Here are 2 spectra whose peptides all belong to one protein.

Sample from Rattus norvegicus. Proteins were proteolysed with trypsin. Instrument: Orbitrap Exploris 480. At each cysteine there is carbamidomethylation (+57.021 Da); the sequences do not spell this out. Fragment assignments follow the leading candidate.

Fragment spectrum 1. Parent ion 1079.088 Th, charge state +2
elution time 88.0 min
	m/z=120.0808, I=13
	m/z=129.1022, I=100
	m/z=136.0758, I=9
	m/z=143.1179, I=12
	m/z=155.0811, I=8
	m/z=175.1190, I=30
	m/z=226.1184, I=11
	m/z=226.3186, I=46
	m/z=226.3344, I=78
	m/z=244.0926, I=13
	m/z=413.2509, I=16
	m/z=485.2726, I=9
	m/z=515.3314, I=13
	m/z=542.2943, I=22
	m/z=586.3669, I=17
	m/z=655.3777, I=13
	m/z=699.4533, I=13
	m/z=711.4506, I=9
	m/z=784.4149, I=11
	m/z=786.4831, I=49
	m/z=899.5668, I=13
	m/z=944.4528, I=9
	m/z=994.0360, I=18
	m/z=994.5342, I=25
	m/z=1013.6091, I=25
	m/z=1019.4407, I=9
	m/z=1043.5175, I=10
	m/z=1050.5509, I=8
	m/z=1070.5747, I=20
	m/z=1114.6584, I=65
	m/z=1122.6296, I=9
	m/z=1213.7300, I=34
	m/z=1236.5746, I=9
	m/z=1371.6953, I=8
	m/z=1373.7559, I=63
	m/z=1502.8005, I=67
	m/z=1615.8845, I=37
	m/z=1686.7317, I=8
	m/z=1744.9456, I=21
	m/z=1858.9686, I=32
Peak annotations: y1 +R 175.1190, y4 +NII 515.3314, y5 +A 586.3669, y6 +L 699.4533, y7 +S 786.4831, y8 +I 899.5668, y9 +N 1013.6091, y10 +T 1114.6584, y11 +V 1213.7300, y12 +C 1373.7559, y13 +E 1502.8005, y14 +L 1615.8845, y16 +NE 1858.9686, y17++ +K 994.0360, b4 413.2509, b5 +E 542.2943, b6 +L 655.3777, b7 +E 784.4149, b8 +C 944.4528, b9 +V 1043.5175, b12 +TNI 1371.6953, a2 143.1179, prec-NH3++ 1070.5747, internal NE 244.0926, internal IKNE 485.2726, y17++ isotope 994.5342
Assignment: GIKNELECVTNISLANIIR, near certain

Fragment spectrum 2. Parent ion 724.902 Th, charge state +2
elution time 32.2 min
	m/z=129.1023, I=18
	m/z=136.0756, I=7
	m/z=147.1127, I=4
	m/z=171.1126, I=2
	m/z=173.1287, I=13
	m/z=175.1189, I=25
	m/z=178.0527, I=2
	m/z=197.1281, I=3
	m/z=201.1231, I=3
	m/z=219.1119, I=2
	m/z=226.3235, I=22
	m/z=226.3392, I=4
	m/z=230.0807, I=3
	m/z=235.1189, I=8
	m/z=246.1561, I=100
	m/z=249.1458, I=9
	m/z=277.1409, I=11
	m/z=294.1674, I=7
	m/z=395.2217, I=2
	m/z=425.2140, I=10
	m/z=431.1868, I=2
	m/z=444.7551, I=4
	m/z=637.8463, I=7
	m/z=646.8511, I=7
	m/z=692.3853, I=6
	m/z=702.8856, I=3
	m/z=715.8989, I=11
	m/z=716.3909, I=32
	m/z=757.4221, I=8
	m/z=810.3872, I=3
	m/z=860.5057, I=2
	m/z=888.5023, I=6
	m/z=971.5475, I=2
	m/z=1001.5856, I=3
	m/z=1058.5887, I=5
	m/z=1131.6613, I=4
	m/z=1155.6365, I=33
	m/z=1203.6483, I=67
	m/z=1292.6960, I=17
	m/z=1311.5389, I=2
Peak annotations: y1 +R 175.1189, y2 +A 246.1561, y7 757.4221, y9 +TL 971.5475, y10 +S 1058.5887, y11 +P 1155.6365, y12 +H 1292.6960, y12++ 646.8511, b2 +RH 294.1674, b6 692.3853, b7++ +P 395.2217, b8 +V 888.5023, b8++ 444.7551, b9 +I 1001.5856, b11 +SD 1203.6483, b12++ +A 637.8463, y4-NH3 431.1868, b2-NH3 277.1409, a8 860.5057, prec-H2O++ 715.8989, prec-NH3++ 716.3909, internal IS-CO 173.1287, internal PV 197.1281, internal IS 201.1231, internal HP 235.1189
Assignment: RHPSTLPVISDAR, near certain

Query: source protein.
Actin-binding protein WASF1 (Wasf1, Q5BJU7).

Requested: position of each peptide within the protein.
GIKNELECVTNISLANIIR (21-39), RHPSTLPVISDAR (486-498).

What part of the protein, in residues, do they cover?
The peptides include 32 of the 559 residues of the protein (6%).